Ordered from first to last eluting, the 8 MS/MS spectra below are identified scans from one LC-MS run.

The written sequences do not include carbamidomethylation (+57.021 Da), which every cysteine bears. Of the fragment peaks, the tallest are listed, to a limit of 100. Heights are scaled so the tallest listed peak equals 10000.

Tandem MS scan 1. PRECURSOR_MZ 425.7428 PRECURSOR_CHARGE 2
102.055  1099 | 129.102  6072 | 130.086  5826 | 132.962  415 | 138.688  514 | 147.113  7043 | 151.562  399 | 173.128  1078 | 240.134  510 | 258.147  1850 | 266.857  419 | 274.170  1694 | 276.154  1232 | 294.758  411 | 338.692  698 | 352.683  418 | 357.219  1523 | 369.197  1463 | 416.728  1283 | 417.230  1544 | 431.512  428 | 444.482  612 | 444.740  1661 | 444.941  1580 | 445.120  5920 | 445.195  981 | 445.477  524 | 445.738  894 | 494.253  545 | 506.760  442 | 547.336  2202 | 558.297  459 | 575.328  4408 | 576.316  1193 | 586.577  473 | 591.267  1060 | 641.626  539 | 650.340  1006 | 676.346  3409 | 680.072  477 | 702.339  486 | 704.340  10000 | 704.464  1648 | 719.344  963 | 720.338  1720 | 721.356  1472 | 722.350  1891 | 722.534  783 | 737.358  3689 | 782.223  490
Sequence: LSRFAEK [0.99]
Error: +0.2 ppm
Observed mass: 849.471 Da
Peak labels:
147.11: y1
276.15: y2
494.25: y4
650.34: y5
737.36: y6
369.20: y6++
357.22: b3
575.33: b5
704.34: b6
352.68: b6++
129.10: y1-H2O
130.09: y1-NH3
258.15: y2-H2O
720.34: y6-NH3
558.30: b5-NH3
173.13: a2
547.34: a5
416.73: precursor-H2O++
417.23: precursor-NH3++
102.06: Imm-E

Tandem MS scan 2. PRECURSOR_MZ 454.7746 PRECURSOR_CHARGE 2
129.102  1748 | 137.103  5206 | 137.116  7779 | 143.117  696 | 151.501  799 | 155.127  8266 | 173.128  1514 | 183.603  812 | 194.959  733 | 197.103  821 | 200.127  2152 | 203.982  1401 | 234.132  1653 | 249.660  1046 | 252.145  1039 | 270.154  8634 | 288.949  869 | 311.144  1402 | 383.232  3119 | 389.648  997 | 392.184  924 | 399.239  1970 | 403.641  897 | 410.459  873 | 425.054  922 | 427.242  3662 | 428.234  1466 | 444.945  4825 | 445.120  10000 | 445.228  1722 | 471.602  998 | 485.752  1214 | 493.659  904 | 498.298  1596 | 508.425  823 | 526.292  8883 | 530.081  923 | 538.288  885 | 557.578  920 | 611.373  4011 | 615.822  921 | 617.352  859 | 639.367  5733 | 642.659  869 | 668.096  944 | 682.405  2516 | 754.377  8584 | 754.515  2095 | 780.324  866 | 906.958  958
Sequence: RILQHGGK [0.90]
Error: -0.6 ppm
Observed mass: 907.535 Da
Peak labels:
526.29: y5
639.37: y6
129.10: y1-H2O

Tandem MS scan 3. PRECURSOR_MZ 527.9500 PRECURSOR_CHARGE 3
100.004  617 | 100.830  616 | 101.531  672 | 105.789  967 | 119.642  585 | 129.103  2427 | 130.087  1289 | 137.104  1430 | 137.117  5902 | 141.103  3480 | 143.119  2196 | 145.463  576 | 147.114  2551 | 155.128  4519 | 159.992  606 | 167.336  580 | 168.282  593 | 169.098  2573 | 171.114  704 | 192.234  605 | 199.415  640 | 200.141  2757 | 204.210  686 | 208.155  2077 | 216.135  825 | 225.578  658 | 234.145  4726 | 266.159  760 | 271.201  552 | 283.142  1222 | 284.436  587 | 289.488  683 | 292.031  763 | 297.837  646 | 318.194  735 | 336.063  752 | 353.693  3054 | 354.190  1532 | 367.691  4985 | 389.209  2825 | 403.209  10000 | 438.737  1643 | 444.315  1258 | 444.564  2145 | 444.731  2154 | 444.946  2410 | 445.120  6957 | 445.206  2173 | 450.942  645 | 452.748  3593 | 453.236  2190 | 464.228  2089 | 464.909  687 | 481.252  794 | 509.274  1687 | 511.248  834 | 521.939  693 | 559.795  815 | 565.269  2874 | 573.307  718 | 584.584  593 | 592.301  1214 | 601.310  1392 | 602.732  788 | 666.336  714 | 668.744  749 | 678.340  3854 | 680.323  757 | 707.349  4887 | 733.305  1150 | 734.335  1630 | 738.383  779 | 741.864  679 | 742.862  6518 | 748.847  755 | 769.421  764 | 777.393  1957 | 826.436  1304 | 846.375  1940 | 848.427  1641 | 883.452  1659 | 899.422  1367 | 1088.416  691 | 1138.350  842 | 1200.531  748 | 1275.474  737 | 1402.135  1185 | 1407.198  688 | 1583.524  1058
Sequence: PANARSHAVLTTESK [0.99]
Error: +0.7 ppm
Observed mass: 1580.828 Da
Peak labels:
147.11: y1
234.15: y2
464.23: y4
565.27: y5
678.34: y6
389.21: y7++
707.35: y13++
169.10: b2
283.14: b3
354.19: b4
367.69: b7++
403.21: b8++
452.75: b9++
509.27: b10++
559.80: b11++
129.10: y1-H2O
130.09: y1-NH3
216.14: y2-H2O
601.31: b12-H2O++
666.34: b13-NH3++
141.10: a2
521.94: precursor-H2O+++

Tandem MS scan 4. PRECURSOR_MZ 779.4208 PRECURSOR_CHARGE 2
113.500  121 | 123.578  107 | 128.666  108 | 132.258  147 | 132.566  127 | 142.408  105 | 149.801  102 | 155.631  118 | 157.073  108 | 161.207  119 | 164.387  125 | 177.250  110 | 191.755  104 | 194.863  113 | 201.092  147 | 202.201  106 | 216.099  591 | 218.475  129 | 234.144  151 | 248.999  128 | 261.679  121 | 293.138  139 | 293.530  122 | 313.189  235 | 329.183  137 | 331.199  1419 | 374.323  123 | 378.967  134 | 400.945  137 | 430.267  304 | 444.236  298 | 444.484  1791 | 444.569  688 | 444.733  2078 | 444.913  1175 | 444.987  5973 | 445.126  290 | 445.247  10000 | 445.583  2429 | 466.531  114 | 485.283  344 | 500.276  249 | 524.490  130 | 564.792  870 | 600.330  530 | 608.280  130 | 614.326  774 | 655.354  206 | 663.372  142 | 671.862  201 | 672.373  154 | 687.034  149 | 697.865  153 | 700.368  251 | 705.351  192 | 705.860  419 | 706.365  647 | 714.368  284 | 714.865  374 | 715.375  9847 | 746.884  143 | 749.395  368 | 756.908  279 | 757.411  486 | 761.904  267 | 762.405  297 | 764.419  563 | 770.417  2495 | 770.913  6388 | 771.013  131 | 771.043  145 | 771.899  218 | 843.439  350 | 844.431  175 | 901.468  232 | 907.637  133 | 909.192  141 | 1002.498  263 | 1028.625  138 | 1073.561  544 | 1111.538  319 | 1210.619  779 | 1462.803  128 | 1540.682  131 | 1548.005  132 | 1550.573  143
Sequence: SQLRATGEREVPSK [0.99]
Error: -0.0 ppm
Observed mass: 1556.827 Da
Peak labels:
234.14: y2
331.20: y3
430.27: y4
901.47: y8
1073.56: y10
671.86: y12++
216.10: b2
329.18: b3
485.28: b4
843.44: b8
500.28: b9++
564.79: b10++
614.33: b11++
706.37: b13++
313.19: y3-H2O
663.37: y12-NH3++
1111.54: b10-NH3
1210.62: b11-NH3
697.87: b13-NH3++
770.42: precursor-H2O++
770.91: precursor-NH3++
672.37: y12++ iso1
844.43: b8 iso1

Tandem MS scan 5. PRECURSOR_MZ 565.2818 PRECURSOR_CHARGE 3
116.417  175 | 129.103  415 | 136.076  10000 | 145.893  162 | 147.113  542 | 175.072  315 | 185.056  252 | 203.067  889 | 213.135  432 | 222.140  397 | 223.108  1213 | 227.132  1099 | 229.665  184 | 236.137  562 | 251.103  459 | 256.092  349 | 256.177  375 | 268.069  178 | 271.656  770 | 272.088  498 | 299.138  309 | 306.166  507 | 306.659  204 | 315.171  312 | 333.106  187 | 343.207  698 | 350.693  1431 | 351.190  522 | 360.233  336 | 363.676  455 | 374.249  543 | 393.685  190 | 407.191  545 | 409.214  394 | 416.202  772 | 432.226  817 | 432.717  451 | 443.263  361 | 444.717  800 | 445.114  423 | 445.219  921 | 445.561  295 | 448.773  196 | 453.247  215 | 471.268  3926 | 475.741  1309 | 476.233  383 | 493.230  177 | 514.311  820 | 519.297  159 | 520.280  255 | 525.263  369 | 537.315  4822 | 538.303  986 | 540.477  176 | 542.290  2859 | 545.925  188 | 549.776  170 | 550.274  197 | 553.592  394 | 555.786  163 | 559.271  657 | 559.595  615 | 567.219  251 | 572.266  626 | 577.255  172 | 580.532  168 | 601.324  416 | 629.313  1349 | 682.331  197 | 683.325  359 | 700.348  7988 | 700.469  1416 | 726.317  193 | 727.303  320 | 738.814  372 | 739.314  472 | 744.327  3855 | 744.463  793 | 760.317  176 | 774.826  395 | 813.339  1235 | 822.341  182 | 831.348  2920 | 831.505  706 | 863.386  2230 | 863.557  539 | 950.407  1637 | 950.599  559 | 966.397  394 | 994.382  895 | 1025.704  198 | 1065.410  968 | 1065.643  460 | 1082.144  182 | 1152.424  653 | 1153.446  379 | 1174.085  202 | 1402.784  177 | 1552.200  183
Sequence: RVSQASDSYYYRAK [0.99]
Error: +0.9 ppm
Observed mass: 1692.824 Da
Peak labels:
147.11: y1
374.25: y3
537.32: y4
350.69: y5++
432.23: y6++
475.74: y7++
256.18: b2
343.21: b3
471.27: b4
236.14: b4++
271.66: b5++
315.17: b6++
416.20: b8++
129.10: y1-H2O
519.30: y4-H2O
227.13: b4-H2O++
306.17: b6-H2O++
306.66: b6-NH3++
363.68: b7-H2O++
407.19: b8-H2O++
175.07: int. SD-CO
185.06: int. SD-H2O
203.07: int. SD
223.11: int. SY-CO
251.10: int. SY
136.08: Imm-Y
351.19: y5++ iso1

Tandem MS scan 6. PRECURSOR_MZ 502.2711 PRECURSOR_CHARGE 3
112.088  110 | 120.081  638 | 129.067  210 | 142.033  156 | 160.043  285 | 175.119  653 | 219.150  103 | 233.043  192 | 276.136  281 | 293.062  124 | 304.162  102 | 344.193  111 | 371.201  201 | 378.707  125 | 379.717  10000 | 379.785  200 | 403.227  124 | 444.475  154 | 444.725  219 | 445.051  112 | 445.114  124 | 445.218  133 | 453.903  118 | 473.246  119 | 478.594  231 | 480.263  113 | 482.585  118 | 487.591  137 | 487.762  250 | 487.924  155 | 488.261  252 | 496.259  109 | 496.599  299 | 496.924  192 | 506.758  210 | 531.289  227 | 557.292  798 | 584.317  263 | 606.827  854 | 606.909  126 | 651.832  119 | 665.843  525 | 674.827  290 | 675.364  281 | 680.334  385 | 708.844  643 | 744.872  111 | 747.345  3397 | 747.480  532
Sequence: AGFVTRDARQVER [0.99]
Error: +0.6 ppm
Observed mass: 1503.791 Da
Peak labels:
175.12: y1
304.16: y2
403.23: y3
531.29: y4
344.19: y5++
379.72: y6++
478.59: y12+++
129.07: b2
276.14: b3
487.76: b9++
665.84: b12++
371.20: y6-NH3++
557.29: y9-NH3++
606.83: y10-NH3++
496.26: precursor-H2O+++
496.60: precursor-NH3+++
112.09: Imm-R-NH3
120.08: Imm-F
488.26: b9++ iso1

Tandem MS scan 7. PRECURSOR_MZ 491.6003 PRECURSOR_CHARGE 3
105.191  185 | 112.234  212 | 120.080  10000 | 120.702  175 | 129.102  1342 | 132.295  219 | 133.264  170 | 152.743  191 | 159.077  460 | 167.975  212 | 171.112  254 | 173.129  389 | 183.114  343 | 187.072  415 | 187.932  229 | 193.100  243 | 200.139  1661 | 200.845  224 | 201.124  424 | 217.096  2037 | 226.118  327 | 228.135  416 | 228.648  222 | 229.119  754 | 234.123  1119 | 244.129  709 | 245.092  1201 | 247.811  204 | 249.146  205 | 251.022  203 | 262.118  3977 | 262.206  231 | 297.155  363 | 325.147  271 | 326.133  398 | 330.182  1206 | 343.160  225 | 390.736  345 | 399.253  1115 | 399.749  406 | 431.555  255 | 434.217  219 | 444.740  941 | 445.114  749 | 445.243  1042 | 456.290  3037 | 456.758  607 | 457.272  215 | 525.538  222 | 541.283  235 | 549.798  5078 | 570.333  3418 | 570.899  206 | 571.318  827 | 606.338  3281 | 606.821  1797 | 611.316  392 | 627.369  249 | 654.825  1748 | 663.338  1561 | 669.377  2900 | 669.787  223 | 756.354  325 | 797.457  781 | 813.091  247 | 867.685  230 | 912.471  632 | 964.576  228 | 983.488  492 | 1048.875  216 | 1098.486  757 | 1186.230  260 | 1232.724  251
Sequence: FNIDADKVNPRLA [0.99]
Error: +0.5 ppm
Observed mass: 1471.779 Da
Peak labels:
456.29: y4
228.65: y4++
570.33: y5
399.25: y7++
456.76: y8++
549.80: y10++
606.34: y11++
262.12: b2
390.74: y7-NH3++
541.28: y10-NH3++
245.09: b2-NH3
234.12: a2
159.08: int. DA-CO
187.07: int. DA
200.14: int. NI-CO
201.12: int. ID-CO
228.14: int. NI
229.12: int. ID
244.13: int. DK
343.16: int. NID
120.08: Imm-F
399.75: y7++ iso1

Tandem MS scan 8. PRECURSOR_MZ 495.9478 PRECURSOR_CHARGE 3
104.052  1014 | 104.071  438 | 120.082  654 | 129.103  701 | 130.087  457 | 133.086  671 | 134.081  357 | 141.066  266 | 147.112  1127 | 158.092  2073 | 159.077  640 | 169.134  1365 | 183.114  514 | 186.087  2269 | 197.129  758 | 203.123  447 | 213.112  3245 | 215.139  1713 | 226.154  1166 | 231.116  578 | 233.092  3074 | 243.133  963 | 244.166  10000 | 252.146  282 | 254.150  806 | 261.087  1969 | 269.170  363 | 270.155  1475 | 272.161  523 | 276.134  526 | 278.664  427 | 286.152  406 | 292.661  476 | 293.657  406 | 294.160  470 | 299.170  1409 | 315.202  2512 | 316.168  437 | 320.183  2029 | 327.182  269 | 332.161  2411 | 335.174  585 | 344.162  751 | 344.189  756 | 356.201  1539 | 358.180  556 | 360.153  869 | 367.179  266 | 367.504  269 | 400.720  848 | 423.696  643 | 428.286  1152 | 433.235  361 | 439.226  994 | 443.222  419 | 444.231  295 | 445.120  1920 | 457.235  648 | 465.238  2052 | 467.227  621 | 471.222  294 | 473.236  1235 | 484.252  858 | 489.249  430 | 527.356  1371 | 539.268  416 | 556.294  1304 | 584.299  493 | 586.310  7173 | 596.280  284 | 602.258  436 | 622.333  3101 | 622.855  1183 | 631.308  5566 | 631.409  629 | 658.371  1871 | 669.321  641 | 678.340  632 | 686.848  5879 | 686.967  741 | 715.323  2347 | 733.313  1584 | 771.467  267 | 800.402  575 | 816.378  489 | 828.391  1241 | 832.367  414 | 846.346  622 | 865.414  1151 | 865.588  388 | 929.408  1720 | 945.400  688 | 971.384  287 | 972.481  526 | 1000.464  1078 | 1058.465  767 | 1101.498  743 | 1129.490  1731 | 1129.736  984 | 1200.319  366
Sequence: IEGRQMIMVLAPK [0.99]
Error: +0.6 ppm
Observed mass: 1484.822 Da
Peak labels:
147.11: y1
244.17: y2
315.20: y3
428.29: y4
527.36: y5
658.37: y6
771.47: y7
622.33: y11++
686.85: y12++
243.13: b2
584.30: b5
292.66: b5++
358.18: b6++
586.31: b10++
129.10: y1-H2O
130.09: y1-NH3
226.15: y2-H2O
678.34: y12-NH3++
439.23: b4-NH3
471.22: b8-H2O++
215.14: a2
272.16: a3
104.05: Imm-M

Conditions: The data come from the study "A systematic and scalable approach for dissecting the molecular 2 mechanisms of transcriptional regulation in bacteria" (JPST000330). Source species: Escherichia coli. The digestion used trypsin. The instrument in this experiment was LTQ Orbitrap Elite; ions were fragmented by HCD.